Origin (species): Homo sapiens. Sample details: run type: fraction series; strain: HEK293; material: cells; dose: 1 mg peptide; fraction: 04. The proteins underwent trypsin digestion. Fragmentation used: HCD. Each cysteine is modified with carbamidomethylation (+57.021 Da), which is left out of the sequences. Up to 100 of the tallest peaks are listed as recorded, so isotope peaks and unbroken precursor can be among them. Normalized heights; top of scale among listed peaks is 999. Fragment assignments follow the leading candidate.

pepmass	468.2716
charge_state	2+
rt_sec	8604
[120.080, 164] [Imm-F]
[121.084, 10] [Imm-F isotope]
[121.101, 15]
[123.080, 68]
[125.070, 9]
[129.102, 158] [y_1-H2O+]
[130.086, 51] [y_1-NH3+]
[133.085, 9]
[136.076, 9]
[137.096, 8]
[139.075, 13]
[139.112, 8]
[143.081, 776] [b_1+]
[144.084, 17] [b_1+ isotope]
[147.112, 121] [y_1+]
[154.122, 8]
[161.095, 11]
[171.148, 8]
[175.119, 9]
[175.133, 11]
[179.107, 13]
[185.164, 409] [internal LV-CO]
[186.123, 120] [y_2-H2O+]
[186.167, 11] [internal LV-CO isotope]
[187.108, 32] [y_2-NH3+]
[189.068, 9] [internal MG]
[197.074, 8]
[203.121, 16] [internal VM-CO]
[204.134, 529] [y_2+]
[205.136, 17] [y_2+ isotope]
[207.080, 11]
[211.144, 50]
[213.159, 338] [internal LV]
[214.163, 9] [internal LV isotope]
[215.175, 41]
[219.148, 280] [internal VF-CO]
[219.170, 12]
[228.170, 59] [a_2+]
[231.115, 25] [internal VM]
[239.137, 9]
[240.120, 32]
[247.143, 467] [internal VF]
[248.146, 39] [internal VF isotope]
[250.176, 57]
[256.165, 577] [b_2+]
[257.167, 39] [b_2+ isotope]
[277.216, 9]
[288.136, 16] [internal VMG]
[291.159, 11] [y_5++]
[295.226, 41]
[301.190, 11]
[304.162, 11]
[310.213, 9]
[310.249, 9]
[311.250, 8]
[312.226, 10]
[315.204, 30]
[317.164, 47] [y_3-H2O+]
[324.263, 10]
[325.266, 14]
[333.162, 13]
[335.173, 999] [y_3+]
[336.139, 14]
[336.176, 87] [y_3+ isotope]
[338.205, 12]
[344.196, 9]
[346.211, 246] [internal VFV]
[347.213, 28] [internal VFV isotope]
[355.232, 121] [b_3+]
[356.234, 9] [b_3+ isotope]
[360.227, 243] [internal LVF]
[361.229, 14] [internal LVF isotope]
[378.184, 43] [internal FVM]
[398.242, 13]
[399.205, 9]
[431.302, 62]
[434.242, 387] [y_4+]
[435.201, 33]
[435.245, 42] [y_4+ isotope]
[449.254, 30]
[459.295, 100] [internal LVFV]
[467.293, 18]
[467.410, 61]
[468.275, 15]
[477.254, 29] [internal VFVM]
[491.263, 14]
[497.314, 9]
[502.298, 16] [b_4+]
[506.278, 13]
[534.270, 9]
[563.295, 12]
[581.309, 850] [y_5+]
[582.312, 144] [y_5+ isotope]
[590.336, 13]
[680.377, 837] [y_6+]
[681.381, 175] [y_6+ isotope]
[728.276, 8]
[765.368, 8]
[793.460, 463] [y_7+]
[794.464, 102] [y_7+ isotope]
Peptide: (+43.01)-VLVFVMGK
Confidence in the match: very strong, 99%
PTMs: carbamylation on the N-terminus
Theoretical neutral mass: 934.5310 Da
Taxon: Homo sapiens